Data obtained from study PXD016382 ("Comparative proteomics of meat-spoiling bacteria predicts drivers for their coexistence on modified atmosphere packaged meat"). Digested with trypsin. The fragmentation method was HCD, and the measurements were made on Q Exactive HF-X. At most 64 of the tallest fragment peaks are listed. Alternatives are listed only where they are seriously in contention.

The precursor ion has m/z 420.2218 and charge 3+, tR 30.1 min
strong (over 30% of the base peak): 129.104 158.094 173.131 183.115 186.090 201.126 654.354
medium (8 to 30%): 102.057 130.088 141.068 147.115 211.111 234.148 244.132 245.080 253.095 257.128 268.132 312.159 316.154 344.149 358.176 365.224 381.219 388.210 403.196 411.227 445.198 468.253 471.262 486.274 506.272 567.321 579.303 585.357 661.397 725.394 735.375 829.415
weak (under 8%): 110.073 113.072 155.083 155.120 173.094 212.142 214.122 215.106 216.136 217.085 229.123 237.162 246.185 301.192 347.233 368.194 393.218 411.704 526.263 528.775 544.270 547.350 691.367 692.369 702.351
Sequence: TTDHLNTELSK, probability 0.90
Modifications: none
Formula: C52H87N15O21
Calculated mass: 1257.6201 Da
Mass error: +18.6 ppm
Intensity explained: 23%
Backbone bonds with an ion: 7 of 10
Ion assignments: E immonium at 102.057, H immonium at 110.073, y1-H2O at 129.104, y1-NH3 at 130.088, y1 at 147.115, y2-H2O at 216.136, y2 at 234.148, y3 at 347.233, y8^2 at 471.262, y9^2 at 528.775, y10^2 at 579.303, y6 at 691.367